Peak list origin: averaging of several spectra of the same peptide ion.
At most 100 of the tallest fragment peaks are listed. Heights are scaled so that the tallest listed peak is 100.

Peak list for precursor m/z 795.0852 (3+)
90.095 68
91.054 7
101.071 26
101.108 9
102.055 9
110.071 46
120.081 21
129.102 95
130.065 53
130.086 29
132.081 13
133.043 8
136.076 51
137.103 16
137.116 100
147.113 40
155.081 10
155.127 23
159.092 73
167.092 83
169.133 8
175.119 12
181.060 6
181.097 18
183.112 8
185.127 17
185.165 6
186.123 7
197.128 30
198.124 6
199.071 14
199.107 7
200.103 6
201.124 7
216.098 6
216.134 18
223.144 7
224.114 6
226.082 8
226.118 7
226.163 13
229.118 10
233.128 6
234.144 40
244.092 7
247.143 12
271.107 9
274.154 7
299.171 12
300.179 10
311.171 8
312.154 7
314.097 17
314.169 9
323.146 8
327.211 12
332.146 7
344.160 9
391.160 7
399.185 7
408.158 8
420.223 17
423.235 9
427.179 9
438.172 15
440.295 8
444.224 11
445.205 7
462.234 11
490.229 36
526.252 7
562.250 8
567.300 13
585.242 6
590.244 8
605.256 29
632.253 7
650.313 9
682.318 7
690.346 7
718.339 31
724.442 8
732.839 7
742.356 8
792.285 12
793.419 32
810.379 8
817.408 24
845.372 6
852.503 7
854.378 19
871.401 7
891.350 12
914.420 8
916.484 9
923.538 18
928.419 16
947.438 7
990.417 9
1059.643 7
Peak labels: 155.127 = y(1) +K[Label:13C(6)15N(2)] | 226.163 = y(2) +A | 327.211 = y(3) +T | 440.295 = y(4) +L | 724.442 = y(7) +GVQ | 852.503 = y(8) +Q | 923.538 = y(9) +A | 1059.643 = y(10) +K[Label:13C(6)15N(2)] | 137.116 = y(1)-H2O | 101.071 = immonium Q | 101.108 = immonium K | 136.076 = immonium Y
Sequences that fit:
1. MPYKGDNINGAYK[Label:13C(6)15N(2)]AQGVQLTAK[Label:13C(6)15N(2)]	probable, 90%
Matched intensity: 17% | Cleavages seen: 8 of 21 | Stretches of unproven order: M1-Y12, G16-Q18

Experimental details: Material from Escherichia coli was analysed. Note that fragmentation was by HCD.